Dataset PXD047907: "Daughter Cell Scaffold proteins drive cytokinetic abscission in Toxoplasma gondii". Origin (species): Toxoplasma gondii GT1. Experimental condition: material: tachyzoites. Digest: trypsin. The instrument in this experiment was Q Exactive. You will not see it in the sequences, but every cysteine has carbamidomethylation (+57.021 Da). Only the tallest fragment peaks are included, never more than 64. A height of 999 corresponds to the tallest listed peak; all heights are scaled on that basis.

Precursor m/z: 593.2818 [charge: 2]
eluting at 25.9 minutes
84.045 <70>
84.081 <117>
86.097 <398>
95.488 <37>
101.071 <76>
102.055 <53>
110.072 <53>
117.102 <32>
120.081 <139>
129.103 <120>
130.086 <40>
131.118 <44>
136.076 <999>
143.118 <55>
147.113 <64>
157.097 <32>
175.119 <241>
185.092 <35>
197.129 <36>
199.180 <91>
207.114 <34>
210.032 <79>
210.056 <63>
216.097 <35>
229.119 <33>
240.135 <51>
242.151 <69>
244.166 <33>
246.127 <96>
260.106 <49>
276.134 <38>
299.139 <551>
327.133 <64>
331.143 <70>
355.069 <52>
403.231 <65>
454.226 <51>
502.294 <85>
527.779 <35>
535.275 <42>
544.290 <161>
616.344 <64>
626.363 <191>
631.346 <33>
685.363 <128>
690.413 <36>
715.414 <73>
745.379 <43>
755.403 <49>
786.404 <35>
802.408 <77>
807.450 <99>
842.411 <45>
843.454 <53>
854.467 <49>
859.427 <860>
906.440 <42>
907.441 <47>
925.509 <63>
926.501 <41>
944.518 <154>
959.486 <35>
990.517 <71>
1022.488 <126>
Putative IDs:
#1 YYGGNEVIDR (confidence 99%)
Mods: none | Elemental formula: C52H76N14O18 | Calculated mass: 1184.5462 Da | Error: +2.4 ppm | Matched intensity: 54% | Backbone bonds with an ion: 8 of 9
Peak identities:
84.045 <70> "immonium E-H2O"
84.081 <117> "?"
86.097 <398> "immonium L/I"
95.488 <37> "?"
101.071 <76> "?"
102.055 <53> "immonium E"
110.072 <53> "?"
117.102 <32> "?"
120.081 <139> "?"
129.103 <120> "?"
130.086 <40> "?"
131.118 <44> "?"
136.076 <999> "immonium Y"
143.118 <55> "?"
147.113 <64> "?"
157.097 <32> "?"
175.119 <241> "y1"
185.092 <35> "?"
197.129 <36> "?"
199.180 <91> "?"
207.114 <34> "?"
210.032 <79> "?"
210.056 <63> "?"
216.097 <35> "?"
229.119 <33> "int EV"
240.135 <51> "?"
242.151 <69> "?"
244.166 <33> "?"
246.127 <96> "?"
260.106 <49> "?"
276.134 <38> "?"
299.139 <551> "a2"
327.133 <64> "b2"
331.143 <70> "?"
355.069 <52> "?"
403.231 <65> "y3"
454.226 <51> "?"
502.294 <85> "y4"
527.779 <35> "?"
535.275 <42> "?"
544.290 <161> "?"
616.344 <64> "?"
626.363 <191> "?"
631.346 <33> "y5"
685.363 <128> "?"
690.413 <36> "?"
715.414 <73> "?"
745.379 <43> "y6"
755.403 <49> "?"
786.404 <35> "?"
802.408 <77> "y7"
807.450 <99> "?"
842.411 <45> "y8-NH3"
843.454 <53> "?"
854.467 <49> "?"
859.427 <860> "y8"
906.440 <42> "?"
907.441 <47> "?"
925.509 <63> "?"
926.501 <41> "?"
944.518 <154> "?"
959.486 <35> "?"
990.517 <71> "?"
1022.488 <126> "y9"